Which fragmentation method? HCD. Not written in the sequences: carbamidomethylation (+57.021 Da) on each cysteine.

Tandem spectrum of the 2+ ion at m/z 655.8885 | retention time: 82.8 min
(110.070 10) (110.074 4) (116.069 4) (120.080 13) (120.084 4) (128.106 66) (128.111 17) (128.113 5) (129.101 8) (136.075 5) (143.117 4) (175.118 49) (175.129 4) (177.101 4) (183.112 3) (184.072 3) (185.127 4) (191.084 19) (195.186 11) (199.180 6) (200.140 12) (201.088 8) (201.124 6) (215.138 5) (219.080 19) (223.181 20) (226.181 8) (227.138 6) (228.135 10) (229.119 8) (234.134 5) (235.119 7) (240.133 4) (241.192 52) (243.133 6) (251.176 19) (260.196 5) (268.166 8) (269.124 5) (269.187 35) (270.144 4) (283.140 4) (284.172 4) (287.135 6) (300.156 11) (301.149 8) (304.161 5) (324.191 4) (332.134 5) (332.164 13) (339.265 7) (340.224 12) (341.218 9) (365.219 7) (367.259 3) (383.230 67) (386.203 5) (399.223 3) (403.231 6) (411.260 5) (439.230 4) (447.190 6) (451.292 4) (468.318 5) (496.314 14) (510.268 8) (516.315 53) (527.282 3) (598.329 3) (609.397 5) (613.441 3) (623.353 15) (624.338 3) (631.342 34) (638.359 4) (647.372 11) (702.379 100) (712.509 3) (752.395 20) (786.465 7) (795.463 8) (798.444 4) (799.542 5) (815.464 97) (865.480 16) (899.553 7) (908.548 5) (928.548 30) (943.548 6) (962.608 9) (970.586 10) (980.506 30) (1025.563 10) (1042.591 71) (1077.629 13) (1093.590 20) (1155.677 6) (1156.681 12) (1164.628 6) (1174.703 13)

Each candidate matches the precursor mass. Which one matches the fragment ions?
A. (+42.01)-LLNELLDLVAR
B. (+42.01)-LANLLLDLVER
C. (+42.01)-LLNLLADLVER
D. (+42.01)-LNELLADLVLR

(C)
b and y ions matched in the spectrum: 6 for A, 10 for B, 16 for C and 3 for D.

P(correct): 99%
Assignments:
- y1, 175.12
- y2, 304.16
- y3, 403.23
- y4, 516.32
- y5, 631.34
- y6, 702.38
- y7, 815.46
- y8, 928.55
- y9, 1042.59
- y10, 1155.68
- b2, 269.19
- b3, 383.23
- b4, 496.31
- b5, 609.40
- b7, 795.46
- b8, 908.55
- y2-17, 287.14
- y3-17, 386.20
- y7-17, 798.44
- y9-17, 1025.56
- b2-18, 251.18
- b3-18, 365.22
- a1, 128.11
- a2, 241.19
- a4, 468.32
- p-17^2, 647.37
- LA internal, 185.13
- LN-28 internal, 200.14
- DL-28 internal, 201.12
- LN internal, 228.14
- DL internal, 229.12
- LAD internal, 300.16
- LNL internal, 341.22
- ADLV internal, 399.22